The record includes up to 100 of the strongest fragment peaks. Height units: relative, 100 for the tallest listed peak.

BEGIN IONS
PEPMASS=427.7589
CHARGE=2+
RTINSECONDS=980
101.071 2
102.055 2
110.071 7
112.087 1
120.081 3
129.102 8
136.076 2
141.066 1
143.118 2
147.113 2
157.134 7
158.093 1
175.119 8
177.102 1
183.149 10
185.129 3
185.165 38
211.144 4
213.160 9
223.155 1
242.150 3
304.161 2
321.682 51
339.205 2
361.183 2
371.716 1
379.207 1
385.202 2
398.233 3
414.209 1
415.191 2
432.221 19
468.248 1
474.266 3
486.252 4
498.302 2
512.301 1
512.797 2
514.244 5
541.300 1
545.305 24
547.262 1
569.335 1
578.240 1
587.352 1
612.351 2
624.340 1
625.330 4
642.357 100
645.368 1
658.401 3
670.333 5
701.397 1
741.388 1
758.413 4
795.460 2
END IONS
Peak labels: 175.119 y1 +R, 304.161 y2 +E, 432.221 y3 +Q, 545.305 y4 +L, 642.357 y5 +P, 321.682 y5^2, 213.160 b2 +VI, 158.093 y1-NH3, 414.209 y3-H2O, 415.191 y3-NH3, 625.330 y5-NH3, 185.165 a2, 183.149 int IP-CO, 211.144 int IP, 242.150 int LQ, 339.205 int PLQ, 468.248 int PLQE, 101.071 imm. Q, 102.055 imm. E, 112.087 imm. R-NH3
Top candidate: VIPLQER (firm, 99%)
PTMs: none; Formula: C38H67N11O11; Precursor error: +1.3 ppm; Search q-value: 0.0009; Source protein: Efflux transporter, RND family, MFP subunit (Amuc_1939, B2UNN6); Measured neutral mass: 853.503 Da; Residues the ladder does not order: V1-I2

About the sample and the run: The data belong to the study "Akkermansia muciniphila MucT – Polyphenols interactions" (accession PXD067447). Source organism: Akkermansia muciniphila ATCC BAA-835. Sample details: strain: MucT (ATCC BAA-835); material: cells; medium: basal medium; treatment: vehicle control; time: 12 h. Digestion was done with trypsin. Measured on Orbitrap Exploris 480 (HCD).